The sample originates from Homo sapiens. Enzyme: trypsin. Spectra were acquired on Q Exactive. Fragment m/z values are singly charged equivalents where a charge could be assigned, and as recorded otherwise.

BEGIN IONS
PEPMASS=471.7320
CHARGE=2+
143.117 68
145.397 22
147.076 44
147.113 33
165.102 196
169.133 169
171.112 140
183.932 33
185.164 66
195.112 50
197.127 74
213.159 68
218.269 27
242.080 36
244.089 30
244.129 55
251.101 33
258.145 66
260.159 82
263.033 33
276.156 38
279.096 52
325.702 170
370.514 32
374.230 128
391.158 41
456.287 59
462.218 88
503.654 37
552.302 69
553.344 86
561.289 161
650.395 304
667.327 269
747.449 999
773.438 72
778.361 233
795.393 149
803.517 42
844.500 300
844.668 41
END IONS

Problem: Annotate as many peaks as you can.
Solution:
y1	147.113
y2	276.156
y4	552.302
y5	667.327
y6	795.393
b3	391.158
y2-H2O	258.145
y6-NH3	778.361

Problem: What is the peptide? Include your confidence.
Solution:
- FQDYIEK (98%)

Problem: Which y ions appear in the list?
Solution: y1, y2, y4, y5 and y6.

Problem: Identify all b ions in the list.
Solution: b3.

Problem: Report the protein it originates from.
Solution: Constitutive coactivator of PPAR-gamma-like protein 1 (FAM120A, Q9NZB2), residues 6 to 12.